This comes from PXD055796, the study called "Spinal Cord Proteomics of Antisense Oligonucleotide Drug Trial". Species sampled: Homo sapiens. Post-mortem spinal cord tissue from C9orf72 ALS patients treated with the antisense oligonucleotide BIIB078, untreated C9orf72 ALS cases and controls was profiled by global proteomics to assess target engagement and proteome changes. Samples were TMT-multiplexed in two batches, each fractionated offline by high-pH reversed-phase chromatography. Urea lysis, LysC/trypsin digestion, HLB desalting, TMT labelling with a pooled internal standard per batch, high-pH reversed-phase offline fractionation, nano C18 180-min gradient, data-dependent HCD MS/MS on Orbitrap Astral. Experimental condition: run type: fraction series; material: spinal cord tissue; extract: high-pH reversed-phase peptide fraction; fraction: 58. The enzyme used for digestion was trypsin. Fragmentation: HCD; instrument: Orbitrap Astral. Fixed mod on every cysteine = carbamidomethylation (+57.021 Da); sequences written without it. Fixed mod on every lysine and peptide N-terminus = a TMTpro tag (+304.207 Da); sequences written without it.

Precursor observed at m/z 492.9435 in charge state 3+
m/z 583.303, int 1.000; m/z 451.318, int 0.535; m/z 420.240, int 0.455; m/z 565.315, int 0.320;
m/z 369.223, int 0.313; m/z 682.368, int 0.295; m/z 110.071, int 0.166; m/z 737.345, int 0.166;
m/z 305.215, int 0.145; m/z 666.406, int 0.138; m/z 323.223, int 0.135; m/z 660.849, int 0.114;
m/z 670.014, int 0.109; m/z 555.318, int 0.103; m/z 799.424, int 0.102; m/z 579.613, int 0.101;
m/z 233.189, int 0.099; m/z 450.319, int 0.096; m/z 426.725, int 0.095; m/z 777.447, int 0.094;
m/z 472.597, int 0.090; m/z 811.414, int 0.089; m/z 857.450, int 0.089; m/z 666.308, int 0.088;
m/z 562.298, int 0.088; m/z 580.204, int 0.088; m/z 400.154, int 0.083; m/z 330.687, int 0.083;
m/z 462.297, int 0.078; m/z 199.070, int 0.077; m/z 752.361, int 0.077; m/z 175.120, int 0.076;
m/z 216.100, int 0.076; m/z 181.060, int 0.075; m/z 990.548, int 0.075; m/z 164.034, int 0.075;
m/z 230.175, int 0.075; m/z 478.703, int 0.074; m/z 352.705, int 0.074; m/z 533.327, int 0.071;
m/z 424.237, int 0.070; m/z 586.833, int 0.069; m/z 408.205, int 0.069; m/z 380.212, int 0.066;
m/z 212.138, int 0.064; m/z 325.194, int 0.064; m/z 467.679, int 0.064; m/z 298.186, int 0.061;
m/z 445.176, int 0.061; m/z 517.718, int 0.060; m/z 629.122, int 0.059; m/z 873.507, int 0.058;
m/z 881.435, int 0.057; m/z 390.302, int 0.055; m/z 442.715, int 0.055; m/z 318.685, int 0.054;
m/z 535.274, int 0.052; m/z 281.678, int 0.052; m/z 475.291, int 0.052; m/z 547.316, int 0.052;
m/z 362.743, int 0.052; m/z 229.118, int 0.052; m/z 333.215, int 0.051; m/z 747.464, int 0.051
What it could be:
- DYVESQK, fairly confident, 95%
Elemental formula: C53[13C]14H107N11[15N]4O21
Calculated monoisotopic mass: 1475.8117 Da
Share of listed intensity explained: 38%
Bonds covered: 5 of 6
Protein's organism: Homo sapiens
Observed mass: 1475.809 Da
Residues whose order the peaks leave open: S5-Q6
Annotation:
- 281.678: y2-NH3++
- 305.215: cleaved tag
- 325.194: y3-NH3++
- 420.240: b1
- 451.318: y1
- 583.303: b2
- 666.406: y3
- 682.368: b3
- 777.447: y4-H2O
- 811.414: b4